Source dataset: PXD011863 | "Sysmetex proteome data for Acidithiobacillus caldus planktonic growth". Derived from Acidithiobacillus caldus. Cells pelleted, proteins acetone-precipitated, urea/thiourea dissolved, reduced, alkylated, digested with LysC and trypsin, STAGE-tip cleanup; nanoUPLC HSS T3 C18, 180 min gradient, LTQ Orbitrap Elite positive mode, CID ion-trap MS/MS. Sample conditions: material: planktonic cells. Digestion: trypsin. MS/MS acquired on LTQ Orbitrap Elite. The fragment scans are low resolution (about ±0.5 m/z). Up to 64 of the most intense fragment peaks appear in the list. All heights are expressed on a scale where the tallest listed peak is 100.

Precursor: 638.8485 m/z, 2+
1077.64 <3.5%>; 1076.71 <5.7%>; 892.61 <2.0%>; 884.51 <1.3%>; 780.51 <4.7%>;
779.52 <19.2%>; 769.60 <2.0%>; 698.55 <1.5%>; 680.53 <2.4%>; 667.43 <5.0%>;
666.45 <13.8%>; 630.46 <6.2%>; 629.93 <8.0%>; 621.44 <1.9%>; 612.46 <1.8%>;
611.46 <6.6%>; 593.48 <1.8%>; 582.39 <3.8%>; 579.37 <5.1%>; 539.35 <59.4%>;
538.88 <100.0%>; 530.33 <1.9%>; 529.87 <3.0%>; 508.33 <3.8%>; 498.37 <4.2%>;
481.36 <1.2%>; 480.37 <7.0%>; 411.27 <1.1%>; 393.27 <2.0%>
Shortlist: {"ISPSILSADFAR": "almost certain"}
Mods: none
Matched intensity: 74%
Stretches of unproven order: P3-I5, F10-R12
Peaks accounted for: 393.27: y3, 480.37: b5-H2O, 481.36: b5-H2O+i, 498.37: b5, 508.33: y4, 529.87: y10-H2O^2, 538.88: y10^2, 579.37: y5, 582.39: y11^2, 593.48: b6-H2O, 611.46: b6, 612.46: b6+i, 629.93: parent-H2O^2, 666.45: y6, 667.43: y6+i, 680.53: b7-H2O, 698.55: b7, 769.60: b8, 779.52: y7, 780.51: y7+i, 1076.71: y10, 1077.64: y10+i